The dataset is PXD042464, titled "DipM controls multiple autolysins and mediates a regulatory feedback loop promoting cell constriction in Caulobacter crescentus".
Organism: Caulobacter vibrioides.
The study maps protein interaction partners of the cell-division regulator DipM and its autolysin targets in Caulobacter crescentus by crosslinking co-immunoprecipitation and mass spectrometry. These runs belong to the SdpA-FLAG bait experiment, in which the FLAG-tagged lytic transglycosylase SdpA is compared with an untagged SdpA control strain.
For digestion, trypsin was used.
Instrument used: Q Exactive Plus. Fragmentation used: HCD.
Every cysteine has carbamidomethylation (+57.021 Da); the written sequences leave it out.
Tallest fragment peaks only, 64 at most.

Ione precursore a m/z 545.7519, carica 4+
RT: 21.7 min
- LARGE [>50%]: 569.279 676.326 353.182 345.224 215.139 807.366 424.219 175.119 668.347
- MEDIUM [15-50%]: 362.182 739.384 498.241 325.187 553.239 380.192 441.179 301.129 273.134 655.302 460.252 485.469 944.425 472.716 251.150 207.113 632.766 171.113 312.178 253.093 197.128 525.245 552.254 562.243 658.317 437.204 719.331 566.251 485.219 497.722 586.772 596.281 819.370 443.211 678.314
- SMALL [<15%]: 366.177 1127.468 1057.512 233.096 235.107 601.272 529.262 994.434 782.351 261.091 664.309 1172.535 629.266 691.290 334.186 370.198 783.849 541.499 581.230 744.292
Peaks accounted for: 175.119 y1 | 345.224 y3 | 460.252 y4 | 676.326 y6 | 807.366 y7 | 944.425 y8 | 472.716 y8^2 | 1057.512 y9 | 529.262 y9^2 | 1172.535 y10 | 586.772 y10^2 | 655.302 y11^2 | 437.204 y11^3 | 719.331 y13^2 | 783.849 y14^2 | 819.370 y15^2 | 485.219 y17^4 | 380.192 b3 | 562.243 b10^2 | 658.317 y6-18 | 362.182 b3-18 | 525.245 b4-18 | 596.281 b5-18 | 782.351 b7-18 | 553.239 b10-18^2 | 678.314 b12-18^2 | 994.434 b18-18^2 | 215.139 a2 | 541.499 precursor-17^4 | 171.113 int(AV) | 207.113 int(YA-28) | 233.096 int(ME-28) | 235.107 int(YA) | 251.150 int(IH) | 253.093 int(HD) | 261.091 int(ME) | 273.134 int(HY-28) | 301.129 int(HY) | 366.177 int(HDL) | 485.469 y17^4 M+1
Sequence: EIHYAEGAHDLHMESDAVR, 99%
PTMs: none | Theoretical neutral mass: 2178.9753 Da | Intensity explained: 60% | Taxon: Caulobacter vibrioides | Observed mass: 2178.978 Da | Stretches of unproven order: E1-I2, G7-A8, E14-S15, A17-V18